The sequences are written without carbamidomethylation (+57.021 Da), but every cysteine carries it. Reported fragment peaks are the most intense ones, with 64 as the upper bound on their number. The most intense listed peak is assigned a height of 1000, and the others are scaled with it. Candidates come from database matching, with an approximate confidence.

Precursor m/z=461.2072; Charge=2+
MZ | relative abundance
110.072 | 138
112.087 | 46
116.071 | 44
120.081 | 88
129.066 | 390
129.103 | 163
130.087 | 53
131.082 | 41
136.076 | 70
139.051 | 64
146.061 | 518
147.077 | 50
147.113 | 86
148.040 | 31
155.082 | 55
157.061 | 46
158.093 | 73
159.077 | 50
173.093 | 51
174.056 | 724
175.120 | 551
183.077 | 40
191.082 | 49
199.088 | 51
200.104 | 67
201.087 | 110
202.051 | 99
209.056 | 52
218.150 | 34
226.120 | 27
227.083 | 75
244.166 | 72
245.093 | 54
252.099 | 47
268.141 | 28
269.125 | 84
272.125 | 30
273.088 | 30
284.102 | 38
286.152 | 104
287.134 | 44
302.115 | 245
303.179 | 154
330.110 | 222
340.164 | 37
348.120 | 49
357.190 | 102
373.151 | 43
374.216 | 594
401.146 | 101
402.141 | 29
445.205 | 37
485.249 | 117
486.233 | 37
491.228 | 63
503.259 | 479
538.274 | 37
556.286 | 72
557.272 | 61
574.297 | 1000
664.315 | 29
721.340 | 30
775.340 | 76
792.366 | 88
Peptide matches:
- EW[+31.9898]AEAQR: highly likely
Mods: dioxidation on W2
Elemental formula: C38H56N12O15
Monoisotopic mass: 920.3988 Da
Error: +1.1 ppm
Intensity explained: 52%
From protein: Laminin subunit alpha-3 (LAMA3, Q16787)
Protein's organism: Homo sapiens
Precursor neutral mass: 920.400 Da
Peak annotations:
ion	m/z
y5	574.30
y3	374.22
y1	175.12
y4	503.26
b2-18	330.11
y2	303.18
y4-18	485.25
int AE	201.09
y2-17	286.15
y3-17	357.19
b3-18	401.15
y6	792.37
y6-17	775.34
y1-17	158.09
y5-18	556.29
int AQ	200.10
y5-17	557.27
int AE-28	173.09
b2	348.12
immonium R-17	112.09
int AE-18	183.08
y4-17	486.23
int AEA	272.13

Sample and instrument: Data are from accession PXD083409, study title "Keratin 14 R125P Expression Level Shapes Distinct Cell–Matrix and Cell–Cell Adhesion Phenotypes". Species of origin: Homo sapiens. The sample: material: integrin adhesion complexes from keratinocytes; time: 72 h culture; extract: DTBP-crosslinked integrin adhesion complex isolation, in-gel trypsin digestion. For digestion, trypsin was used. Spectra were acquired on Q Exactive HF.